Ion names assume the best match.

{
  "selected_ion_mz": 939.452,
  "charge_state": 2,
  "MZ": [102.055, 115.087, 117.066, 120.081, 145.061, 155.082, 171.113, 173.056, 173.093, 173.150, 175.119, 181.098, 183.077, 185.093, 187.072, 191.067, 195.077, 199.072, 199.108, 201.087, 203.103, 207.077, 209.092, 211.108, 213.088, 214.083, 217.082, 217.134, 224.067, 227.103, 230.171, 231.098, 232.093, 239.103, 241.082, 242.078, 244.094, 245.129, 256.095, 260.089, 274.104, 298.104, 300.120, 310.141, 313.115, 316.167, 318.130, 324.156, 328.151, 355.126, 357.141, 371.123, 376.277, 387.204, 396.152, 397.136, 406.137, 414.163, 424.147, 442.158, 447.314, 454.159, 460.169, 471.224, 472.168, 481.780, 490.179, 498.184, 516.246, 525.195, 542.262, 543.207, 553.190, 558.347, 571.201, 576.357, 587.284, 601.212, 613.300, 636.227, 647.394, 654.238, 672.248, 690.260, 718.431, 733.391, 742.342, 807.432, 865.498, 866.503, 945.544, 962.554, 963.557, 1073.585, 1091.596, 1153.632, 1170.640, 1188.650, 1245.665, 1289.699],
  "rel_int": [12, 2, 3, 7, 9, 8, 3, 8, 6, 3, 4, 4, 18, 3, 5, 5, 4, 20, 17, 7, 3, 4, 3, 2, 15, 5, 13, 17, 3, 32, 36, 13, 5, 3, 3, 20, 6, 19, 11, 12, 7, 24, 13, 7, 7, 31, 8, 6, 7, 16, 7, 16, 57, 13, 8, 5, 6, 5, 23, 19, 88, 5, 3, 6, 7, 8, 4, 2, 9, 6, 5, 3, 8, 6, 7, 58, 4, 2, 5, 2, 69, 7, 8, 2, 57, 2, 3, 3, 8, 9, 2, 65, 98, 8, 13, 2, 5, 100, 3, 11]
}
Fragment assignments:
102.055	a1+
117.066	GS-CO internal
120.081	F immonium
145.061	GS internal
171.113	TP-CO internal
173.056	DG internal
173.093	a2+
181.098	TP-H2O internal
183.077	b2-H2O+
187.072	AD internal
199.072	SE-H2O internal
199.108	TP internal
201.087	b2+
203.103	ET-CO internal
209.092	PE-H2O internal
213.088	ET-H2O internal
217.082	SE internal
217.134	PF-CO internal
227.103	PE internal
230.171	intact tag
231.098	ET internal
242.078	DGS-H2O internal
244.094	ADG internal
245.129	PF internal
256.095	GSE-H2O internal
260.089	DGS internal
274.104	GSE internal
298.104	b3-H2O+
300.120	SET-H2O internal
310.141	ETP-H2O internal
316.167	PFA internal
318.130	SET internal
324.156	PEP internal
328.151	ETP internal
355.126	b4-H2O+
376.277	y1+
387.204	PFAA internal
442.158	b5-H2O+
447.314	y2+
460.169	b5+
471.224	PEPF internal
516.246	PFAAE internal
542.262	PEPFA internal
558.347	y3-H2O+
571.201	b6-H2O+
576.357	y3+
587.284	PFAAEA internal
613.300	PEPFAA internal
647.394	y4+
672.248	b7-H2O+
690.260	b7+
718.431	y5+
865.498	y6+
962.554	y7+
1073.585	y8-H2O+
1091.596	y8+
1170.640	y9-H2O+
1188.650	y9+
1289.699	y10+
Top hit: EADGSETPEPFAAEAK[TMT6plex] (secure, 99%)
Mods: a TMT 6/10/11-plex tag on K16
Formula: C78[13C]4H125N18[15N]O31
Calculated monoisotopic mass: 1876.8893 Da
Explained intensity: 78%
Protein match: Staphylococcal nuclease domain-containing protein 1 (SND1, Q7KZF4)
Taxon: Homo sapiens

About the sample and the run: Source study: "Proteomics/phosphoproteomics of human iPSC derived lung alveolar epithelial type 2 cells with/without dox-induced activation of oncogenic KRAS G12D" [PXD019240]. Sampled organism(s): Homo sapiens. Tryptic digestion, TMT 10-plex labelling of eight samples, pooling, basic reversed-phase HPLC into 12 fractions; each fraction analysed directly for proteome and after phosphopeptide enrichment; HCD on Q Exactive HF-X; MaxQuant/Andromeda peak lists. Digest: trypsin. What were the spectra measured on? Q Exactive HF-X. The peak lists were processed by MaxQuant, which moves fragments of known charge to their 1+ m/z.